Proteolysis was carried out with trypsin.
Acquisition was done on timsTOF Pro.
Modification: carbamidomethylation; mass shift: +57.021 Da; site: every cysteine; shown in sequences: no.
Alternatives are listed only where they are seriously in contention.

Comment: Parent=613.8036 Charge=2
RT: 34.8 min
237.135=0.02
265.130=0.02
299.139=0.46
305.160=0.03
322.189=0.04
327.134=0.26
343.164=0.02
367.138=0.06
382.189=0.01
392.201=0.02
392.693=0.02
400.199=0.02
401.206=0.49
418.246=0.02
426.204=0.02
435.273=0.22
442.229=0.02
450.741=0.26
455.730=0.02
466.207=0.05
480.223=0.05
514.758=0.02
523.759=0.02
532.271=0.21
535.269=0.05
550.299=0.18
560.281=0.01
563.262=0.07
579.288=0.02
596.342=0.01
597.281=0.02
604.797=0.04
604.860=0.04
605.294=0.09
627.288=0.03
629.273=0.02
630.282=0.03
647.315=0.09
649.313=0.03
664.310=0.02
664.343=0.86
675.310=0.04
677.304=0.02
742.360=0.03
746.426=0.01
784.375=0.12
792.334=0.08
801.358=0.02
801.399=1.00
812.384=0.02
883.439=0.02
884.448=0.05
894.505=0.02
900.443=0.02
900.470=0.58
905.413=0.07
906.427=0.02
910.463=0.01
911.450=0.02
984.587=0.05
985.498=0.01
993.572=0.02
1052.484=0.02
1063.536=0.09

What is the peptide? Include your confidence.
YYVHNDIFR (99%)

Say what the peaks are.
322.19 -> y2 | 435.27 -> y3 | 550.30 -> y4 | 664.34 -> y5 | 801.40 -> y6 | 401.21 -> y6++ | 900.47 -> y7 | 450.74 -> y7++ | 1063.54 -> y8 | 532.27 -> y8++ | 327.13 -> b2 | 426.20 -> b3 | 563.26 -> b4 | 677.30 -> b5 | 792.33 -> b6 | 905.41 -> b7 | 1052.48 -> b8 | 305.16 -> y2-NH3 | 418.25 -> y3-NH3 | 647.32 -> y5-NH3 | 784.38 -> y6-NH3 | 392.20 -> y6-H2O++ | 392.69 -> y6-NH3++ | 883.44 -> y7-NH3 | 442.23 -> y7-NH3++ | 523.76 -> y8-NH3++ | 299.14 -> a2 | 535.27 -> a4 | 649.31 -> a5 | 604.80 -> parent-H2O++ | 605.29 -> parent-NH3++ | 237.14 -> int(VH) | 343.16 -> int(NDI) | 367.14 -> int(HND) | 400.20 -> int(YVH) | 466.21 -> int(VHND) | 480.22 -> int(HNDI)

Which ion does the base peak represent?
The annotation at m/z 801.399 is y6, which stands for the last 6 residues (HNDIFR), charge 1+.